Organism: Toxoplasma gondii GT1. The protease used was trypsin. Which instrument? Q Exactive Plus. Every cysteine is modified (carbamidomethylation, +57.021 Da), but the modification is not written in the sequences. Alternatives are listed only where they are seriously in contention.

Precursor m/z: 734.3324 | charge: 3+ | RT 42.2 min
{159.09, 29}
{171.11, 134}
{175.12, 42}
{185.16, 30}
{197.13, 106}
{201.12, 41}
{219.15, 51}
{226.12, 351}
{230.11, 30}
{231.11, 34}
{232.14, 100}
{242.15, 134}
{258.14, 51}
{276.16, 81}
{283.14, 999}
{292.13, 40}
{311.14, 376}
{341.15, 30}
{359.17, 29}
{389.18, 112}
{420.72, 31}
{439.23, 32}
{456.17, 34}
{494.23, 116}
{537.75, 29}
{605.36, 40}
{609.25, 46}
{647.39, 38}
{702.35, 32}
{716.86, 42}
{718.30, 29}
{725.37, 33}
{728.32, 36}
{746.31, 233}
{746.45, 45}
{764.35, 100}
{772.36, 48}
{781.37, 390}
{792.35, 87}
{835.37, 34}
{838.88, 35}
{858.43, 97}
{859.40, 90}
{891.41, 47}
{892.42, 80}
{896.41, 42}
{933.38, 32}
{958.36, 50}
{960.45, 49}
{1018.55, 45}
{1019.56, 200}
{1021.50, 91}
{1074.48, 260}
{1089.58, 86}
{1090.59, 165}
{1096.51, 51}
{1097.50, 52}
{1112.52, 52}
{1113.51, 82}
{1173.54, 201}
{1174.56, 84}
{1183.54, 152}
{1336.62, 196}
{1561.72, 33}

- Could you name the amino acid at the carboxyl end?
  Residue: lysine (K).

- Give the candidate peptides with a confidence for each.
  {"YFVDDPQYVNTLHDSMEK": 0.99}

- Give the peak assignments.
  276.16: y2
494.23: y4
609.25: y5
746.31: y6
859.40: y7
960.45: y8
1074.48: y9
537.75: y9^2
1173.54: y10
1336.62: y11
1561.72: y13
781.37: y13^2
838.88: y14^2
896.41: y15^2
311.14: b2
258.14: y2-18
389.18: y3-18
772.36: y13-18^2
283.14: a2
728.32: precursor-18^3
226.12: PQ internal
292.13: QY internal
341.15: DPQ internal

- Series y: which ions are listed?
  y2, y4, y5, y6, y7, y8, y9, y10, y11, y13, y14 and y15.

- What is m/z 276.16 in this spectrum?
  The peak at m/z 276.16 is y2: the last 2 residues (EK), charge 1+.

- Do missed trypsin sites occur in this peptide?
  No site was missed.

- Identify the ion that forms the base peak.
  For m/z 283.14, the assignment is a2: the first 2 residues (YF), charge 1+, minus CO.